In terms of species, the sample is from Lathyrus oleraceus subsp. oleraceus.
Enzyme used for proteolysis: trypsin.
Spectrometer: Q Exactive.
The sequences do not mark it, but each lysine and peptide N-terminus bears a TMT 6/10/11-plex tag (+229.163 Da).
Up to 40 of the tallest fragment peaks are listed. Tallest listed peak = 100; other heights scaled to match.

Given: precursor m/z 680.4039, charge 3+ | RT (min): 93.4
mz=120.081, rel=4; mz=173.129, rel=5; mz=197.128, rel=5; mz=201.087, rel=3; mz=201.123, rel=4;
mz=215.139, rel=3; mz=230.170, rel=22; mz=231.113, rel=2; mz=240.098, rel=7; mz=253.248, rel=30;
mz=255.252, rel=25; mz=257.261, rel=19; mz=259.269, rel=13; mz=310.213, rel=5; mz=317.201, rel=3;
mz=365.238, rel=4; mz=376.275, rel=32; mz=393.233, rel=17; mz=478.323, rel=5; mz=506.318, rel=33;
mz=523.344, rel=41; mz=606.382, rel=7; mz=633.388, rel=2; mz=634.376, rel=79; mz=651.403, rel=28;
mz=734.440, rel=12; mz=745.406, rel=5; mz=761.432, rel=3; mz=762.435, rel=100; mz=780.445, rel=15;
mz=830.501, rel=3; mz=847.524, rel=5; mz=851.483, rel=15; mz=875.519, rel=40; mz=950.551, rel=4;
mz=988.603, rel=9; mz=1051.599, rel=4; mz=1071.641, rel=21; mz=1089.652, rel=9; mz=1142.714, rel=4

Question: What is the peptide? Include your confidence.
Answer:
* YLQQLLTVAEQFK [99%]

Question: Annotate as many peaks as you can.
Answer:
  120.081 immonium F
  173.129 int TV-CO
  197.128 int LT-H2O
  201.087 int AE
  201.123 int TV
  215.139 int LT
  230.170 tag ion
  365.238 a1
  376.275 y1
  393.233 b1
  478.323 a2
  506.318 b2
  523.344 y2
  606.382 a3
  633.388 y3-H2O
  634.376 b3
  651.403 y3
  734.440 a4
  745.406 b4-NH3
  762.435 b4
  780.445 y4
  847.524 a5
  851.483 y5
  875.519 b5
  950.551 y6
  988.603 b6
  1051.599 y7
  1071.641 b7-H2O
  1089.652 b7

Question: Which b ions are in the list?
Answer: b1, b2, b3, b4, b5, b6 and b7.

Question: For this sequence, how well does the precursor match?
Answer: That is an error of +1.5 ppm, since the calculated m/z is 680.4029.

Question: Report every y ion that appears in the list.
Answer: y1, y2, y3, y4, y5, y6 and y7.